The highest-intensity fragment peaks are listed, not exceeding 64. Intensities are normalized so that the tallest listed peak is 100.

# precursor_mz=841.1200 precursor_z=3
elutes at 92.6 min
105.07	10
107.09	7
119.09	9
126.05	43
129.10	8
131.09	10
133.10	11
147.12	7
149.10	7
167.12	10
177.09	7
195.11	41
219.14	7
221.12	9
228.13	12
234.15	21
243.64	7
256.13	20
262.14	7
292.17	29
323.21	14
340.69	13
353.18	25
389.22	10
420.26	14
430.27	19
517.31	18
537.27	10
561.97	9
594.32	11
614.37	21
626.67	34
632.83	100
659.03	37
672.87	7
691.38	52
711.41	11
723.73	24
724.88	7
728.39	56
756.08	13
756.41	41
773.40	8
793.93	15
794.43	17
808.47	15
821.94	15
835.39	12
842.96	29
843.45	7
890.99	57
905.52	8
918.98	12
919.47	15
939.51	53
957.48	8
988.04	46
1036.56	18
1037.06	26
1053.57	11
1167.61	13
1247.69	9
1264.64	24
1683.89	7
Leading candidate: [Formyl]-NIPPPPPPPPPKPPLNDPSNPVSK
Match probability: 75%
Neutral mass: 2520.338 Da
Assignments: 129.10: y1-H2O; 147.12: y1; 167.12: int. PP-CO; 195.11: int. PP; 228.13: a2; 234.15: y2; 256.13: b2; 292.17: int. PPP; 323.21: int. PPK; 353.18: b3; 420.26: int. PPPK; 430.27: y4; 517.31: int. PPPPK; 537.27: int. PPLND; 614.37: int. PPPPPK; 632.83: y12(2+); 723.73: y21(3+); 728.39: y7; 756.08: y22(3+); 793.93: y15(2+); 794.43: y15(2+) M+1; 890.99: y17(2+); 939.51: y18(2+); 957.48: y9; 988.04: y19(2+); 1036.56: y20(2+); 1037.06: y20(2+) M+1; 1167.61: y11; 1264.64: y12; 1683.89: y16

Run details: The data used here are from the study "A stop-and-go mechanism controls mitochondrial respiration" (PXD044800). The analysed material came from Saccharomyces cerevisiae. The sample: material: mitochondria. Proteolytic enzyme: trypsin. Instrument used: Orbitrap Exploris 480.